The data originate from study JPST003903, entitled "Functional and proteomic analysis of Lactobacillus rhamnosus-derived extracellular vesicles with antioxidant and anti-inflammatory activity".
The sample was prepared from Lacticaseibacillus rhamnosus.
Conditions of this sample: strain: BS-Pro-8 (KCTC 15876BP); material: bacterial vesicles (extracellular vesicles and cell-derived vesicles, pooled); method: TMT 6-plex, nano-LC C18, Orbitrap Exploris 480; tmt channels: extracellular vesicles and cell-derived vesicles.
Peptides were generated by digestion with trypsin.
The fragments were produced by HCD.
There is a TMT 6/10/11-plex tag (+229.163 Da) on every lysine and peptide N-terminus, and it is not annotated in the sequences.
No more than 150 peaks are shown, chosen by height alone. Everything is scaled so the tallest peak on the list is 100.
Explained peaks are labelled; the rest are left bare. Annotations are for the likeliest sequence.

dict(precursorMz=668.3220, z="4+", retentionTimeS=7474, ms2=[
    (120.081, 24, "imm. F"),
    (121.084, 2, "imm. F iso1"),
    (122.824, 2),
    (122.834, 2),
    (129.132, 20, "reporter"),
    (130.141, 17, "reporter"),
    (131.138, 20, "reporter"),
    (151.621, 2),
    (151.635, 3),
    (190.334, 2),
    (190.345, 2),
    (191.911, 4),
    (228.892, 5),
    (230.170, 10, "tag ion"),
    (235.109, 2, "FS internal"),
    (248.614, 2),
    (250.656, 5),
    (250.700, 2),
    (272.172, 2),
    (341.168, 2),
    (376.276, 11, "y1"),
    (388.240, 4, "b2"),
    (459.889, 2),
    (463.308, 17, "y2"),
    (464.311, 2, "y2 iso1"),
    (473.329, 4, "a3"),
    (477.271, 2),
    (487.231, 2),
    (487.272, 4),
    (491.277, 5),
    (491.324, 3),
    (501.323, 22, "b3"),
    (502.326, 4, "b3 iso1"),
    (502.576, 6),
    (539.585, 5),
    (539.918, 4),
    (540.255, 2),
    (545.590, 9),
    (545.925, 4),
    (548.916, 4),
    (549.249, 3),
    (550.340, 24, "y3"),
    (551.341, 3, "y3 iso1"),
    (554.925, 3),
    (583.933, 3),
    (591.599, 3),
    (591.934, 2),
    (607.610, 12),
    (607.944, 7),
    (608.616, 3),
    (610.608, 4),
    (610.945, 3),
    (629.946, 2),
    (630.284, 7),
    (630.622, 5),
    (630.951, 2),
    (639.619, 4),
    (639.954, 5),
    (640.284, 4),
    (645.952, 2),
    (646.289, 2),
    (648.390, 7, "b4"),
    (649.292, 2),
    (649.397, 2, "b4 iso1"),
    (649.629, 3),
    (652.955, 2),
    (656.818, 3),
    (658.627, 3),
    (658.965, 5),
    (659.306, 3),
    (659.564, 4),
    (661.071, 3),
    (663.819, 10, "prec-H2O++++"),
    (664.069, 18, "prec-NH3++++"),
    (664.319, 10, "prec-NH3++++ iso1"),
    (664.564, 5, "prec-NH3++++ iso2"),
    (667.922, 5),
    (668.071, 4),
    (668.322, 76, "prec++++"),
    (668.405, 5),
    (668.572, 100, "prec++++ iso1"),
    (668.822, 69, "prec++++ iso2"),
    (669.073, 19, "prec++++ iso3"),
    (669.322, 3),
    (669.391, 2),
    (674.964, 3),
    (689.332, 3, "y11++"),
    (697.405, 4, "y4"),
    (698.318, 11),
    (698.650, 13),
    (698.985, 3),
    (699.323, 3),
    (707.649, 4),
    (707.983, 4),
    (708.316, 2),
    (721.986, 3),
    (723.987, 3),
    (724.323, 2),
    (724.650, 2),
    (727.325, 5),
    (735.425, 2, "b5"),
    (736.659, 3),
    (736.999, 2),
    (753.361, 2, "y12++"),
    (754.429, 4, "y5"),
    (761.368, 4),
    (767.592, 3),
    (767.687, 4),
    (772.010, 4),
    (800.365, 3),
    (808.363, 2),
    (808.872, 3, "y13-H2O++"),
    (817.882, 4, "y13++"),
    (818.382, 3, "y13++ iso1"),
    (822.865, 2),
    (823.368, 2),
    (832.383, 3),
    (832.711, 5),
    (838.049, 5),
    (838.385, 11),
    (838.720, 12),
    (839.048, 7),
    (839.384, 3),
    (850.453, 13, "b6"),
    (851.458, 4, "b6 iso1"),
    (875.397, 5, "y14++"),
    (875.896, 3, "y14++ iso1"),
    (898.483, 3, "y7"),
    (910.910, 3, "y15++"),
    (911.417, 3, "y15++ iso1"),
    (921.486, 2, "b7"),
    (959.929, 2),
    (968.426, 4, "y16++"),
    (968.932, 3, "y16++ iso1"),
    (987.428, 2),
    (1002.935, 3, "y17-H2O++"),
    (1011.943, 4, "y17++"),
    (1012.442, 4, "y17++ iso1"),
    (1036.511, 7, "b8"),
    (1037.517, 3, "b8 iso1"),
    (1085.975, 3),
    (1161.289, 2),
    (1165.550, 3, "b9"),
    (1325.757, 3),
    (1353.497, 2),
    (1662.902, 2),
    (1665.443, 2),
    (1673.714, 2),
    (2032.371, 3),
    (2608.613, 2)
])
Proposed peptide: TGIFSDADEQALEQGSGFSSK + a calcium ion in place of two protons (+37.947 Da) (site open)
Confidence: 90%
Protein match: NCS2 family permease (BWR10_00820, A0A0D6UBY4)
Species: Lacticaseibacillus rhamnosus
Observed mass: 2669.259 Da